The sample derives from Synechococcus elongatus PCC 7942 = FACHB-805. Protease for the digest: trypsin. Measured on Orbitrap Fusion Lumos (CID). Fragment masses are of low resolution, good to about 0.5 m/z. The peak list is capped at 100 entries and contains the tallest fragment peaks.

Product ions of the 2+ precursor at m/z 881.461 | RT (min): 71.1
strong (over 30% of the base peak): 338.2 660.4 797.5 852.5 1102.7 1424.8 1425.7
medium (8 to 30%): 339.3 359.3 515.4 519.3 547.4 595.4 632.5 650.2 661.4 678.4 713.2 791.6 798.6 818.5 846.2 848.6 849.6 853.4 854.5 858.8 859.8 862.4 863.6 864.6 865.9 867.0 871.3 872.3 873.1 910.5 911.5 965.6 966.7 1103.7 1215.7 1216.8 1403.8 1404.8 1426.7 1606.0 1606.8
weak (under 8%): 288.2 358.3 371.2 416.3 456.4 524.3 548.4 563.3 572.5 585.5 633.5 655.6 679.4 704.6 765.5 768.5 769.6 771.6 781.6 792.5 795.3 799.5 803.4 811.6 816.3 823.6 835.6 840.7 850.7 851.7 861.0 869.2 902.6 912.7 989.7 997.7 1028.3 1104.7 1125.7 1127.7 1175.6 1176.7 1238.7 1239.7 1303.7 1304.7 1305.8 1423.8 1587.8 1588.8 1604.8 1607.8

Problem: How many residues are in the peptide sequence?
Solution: Its length is 13 residues.

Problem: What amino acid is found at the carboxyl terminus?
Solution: Arginine (R)

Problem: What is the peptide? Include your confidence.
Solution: [TMT6plex]-EGMIHISQIADYR
Est. probability: 99%
Runners-up: -

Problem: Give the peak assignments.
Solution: 338.2 = y2+ | 524.3 = y4+ | 765.5 = y6+ | 852.5 = y7+ | 965.6 = y8+ | 1102.7 = y9+ | 1215.7 = y10+ | 1403.8 = y12+ | 359.3 = b1+ | 416.3 = b2+ | 547.4 = b3+ | 660.4 = b4+ | 797.5 = b5+ | 910.5 = b6+ | 997.7 = b7+ | 1125.7 = b8+ | 1238.7 = b9+ | 1424.8 = b11+ | 1587.8 = b12+ | 519.3 = a3+ | 632.5 = a4+ | 769.6 = a5+ | 548.4 = b3+ 13C | 661.4 = b4+ 13C | 798.6 = b5+ 13C | 853.4 = y7+ 13C | 911.5 = b6+ 13C | 966.7 = y8+ 13C | 1103.7 = y9+ 13C | 1216.8 = y10+ 13C | 1239.7 = b9+ 13C | 1404.8 = y12+ 13C | 1425.7 = b11+ 13C | 1588.8 = b12+ 13C

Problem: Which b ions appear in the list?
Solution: b1, b2, b3, b4, b5, b6, b7, b8, b9, b11 and b12.